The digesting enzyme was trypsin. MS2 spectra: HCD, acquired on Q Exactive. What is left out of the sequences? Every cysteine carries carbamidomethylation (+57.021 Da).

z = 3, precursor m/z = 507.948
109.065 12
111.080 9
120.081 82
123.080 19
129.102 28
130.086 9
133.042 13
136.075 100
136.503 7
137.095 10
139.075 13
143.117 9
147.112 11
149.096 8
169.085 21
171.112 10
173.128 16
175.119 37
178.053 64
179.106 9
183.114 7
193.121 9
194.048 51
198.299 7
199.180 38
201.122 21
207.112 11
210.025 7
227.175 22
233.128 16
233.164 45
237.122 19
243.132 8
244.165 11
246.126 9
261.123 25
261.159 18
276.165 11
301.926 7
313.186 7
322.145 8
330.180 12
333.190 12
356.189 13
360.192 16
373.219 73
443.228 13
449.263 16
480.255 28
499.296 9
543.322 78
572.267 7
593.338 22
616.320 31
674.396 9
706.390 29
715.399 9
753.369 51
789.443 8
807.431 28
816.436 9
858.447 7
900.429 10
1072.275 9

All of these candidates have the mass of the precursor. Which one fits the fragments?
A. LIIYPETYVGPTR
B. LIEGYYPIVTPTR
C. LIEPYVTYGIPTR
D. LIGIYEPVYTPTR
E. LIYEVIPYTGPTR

Which one? C, LIEPYVTYGIPTR. b and y ions with a match: 4 for A, 4 for B, 9 for C, 4 for D and 4 for E.

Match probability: 0.99
Annotation: {"Y immonium": 136.08, "y1": 175.12, "a2": 199.18, "b2": 227.18, "y2": 276.17, "y3-NH3": 356.19, "int. PYV": 360.19, "y3": 373.22, "y5": 543.32, "y6": 706.39, "b6": 715.40, "y7": 807.43, "b7": 816.44}